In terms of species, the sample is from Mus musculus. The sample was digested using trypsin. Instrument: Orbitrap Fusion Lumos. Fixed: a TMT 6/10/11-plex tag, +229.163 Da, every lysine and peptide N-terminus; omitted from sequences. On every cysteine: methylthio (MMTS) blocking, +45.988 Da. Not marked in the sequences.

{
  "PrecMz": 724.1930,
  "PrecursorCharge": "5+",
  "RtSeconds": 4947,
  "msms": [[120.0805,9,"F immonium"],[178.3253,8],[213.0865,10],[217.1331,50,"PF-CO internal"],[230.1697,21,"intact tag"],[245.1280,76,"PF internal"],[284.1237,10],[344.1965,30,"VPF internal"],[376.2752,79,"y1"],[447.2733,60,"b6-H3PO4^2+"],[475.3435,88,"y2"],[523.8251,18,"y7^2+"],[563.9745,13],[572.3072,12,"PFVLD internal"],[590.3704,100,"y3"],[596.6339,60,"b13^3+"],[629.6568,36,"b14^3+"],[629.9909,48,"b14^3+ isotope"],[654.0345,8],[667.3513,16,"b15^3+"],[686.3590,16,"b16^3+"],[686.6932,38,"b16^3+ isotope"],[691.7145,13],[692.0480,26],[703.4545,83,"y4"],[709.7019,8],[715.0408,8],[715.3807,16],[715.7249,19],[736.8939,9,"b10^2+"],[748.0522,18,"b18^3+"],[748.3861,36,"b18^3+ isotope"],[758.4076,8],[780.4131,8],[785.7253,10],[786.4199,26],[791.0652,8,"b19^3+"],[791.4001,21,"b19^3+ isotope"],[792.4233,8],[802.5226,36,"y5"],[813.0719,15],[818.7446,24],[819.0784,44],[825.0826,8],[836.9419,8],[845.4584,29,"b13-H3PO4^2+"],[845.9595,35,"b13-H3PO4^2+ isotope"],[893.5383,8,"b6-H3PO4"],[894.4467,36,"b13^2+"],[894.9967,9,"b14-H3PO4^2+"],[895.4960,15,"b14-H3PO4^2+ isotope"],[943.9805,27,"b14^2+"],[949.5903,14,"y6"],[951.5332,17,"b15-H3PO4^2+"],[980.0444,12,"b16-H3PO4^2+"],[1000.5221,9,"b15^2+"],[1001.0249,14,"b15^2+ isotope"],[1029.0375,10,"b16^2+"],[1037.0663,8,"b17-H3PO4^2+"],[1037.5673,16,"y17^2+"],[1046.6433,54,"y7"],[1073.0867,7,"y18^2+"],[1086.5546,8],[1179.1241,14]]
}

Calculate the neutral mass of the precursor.
3615.929 Da; that is (m/z − 1.00728) times 5.

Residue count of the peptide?
Length: 28 residues.

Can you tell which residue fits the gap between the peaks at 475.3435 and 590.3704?
They sit 115.0269 apart, and that matches aspartate (D) (residue mass 115.0269).

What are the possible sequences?
IERPVS(ph)PLRDAEDVLGNAETVPFVLDVK
ID confidence: near certain, 99%

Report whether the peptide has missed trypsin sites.
Missed sites: 1, after R9.

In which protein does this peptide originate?
Beta-gamma crystallin domain containing 3 (Crybg3, A0A338P6N4), residues 1762 to 1789.